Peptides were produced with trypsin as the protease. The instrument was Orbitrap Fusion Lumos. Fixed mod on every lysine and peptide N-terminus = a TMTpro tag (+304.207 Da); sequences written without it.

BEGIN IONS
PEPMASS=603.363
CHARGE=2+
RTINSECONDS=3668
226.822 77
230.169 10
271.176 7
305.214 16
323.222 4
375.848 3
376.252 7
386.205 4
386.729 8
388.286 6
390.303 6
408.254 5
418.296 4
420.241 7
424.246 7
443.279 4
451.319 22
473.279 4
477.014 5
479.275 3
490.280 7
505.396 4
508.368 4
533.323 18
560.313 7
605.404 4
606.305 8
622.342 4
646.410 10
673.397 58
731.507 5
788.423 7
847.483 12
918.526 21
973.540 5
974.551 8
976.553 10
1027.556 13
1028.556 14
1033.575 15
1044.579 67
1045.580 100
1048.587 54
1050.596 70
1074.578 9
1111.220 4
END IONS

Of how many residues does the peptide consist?
Peptide length = 9 residues.

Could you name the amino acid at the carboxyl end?
Residue: arginine (R).

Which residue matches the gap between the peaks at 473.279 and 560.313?
The residue mass of serine (S) is 87.032, which matches the gap of 87.034.

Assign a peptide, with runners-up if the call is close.
  LDLSGGAIR, almost certain, 99%

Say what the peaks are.
y5: 473.28
y6: 560.31
y7: 673.40
y8: 788.42
b1: 418.30
b2: 533.32
b3: 646.41
b6: 847.48
b7: 918.53
y2-NH3: 271.18
y8-NH3(2+): 386.21
a1: 390.30
tag ion: 305.21